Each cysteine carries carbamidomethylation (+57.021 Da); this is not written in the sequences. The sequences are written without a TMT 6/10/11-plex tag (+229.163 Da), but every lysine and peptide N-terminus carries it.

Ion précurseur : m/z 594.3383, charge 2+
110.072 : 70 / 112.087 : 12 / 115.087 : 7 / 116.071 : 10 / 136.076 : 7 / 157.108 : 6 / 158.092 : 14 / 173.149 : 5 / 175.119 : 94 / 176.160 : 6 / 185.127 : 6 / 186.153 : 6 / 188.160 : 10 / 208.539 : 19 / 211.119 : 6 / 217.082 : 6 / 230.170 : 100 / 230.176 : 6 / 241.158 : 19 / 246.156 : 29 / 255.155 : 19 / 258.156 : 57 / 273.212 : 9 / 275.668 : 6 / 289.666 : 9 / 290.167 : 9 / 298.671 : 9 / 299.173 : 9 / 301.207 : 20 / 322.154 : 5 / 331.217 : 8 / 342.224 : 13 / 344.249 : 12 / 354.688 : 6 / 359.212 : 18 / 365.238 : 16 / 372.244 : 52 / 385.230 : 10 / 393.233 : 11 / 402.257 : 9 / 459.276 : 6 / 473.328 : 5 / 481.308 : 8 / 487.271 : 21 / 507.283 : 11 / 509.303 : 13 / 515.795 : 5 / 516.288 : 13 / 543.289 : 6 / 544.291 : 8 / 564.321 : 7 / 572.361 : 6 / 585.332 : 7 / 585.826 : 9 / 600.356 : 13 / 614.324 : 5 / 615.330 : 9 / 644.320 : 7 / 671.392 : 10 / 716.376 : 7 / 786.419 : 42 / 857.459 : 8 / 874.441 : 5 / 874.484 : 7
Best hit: EQLADARR, near certain
Calculated mass: 1186.6621 Da; Error: -0.1 ppm; Matched intensity: 41%; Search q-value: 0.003; Protein match: DNA topoisomerase 1 (TOP1, P11387); Residues: 656-663; Species: Homo sapiens; Measured neutral mass: 1186.662 Da
Annotation:
175.119: y1
331.217: y2
402.257: y3
359.212: b1
487.271: b2
600.356: b3
671.392: b4
786.419: b5
857.459: b6
507.283: b7(2+)
157.108: y1-H2O
158.092: y1-NH3
385.230: y3-NH3
459.276: a2
572.361: a3
585.332: prec-H2O(2+)
585.826: prec-NH3(2+)
112.087: immonium R-NH3
230.170: intact tag

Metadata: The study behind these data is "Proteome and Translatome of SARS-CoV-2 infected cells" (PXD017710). Organism(s): Homo sapiens. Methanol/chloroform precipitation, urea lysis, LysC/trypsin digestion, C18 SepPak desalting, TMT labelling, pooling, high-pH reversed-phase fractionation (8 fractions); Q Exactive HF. Conditions of this sample: run type: fraction series; material: cells; fraction: 2. Proteins were proteolysed with trypsin. The fragmentation method was HCD, and the measurements were made on Q Exactive HF.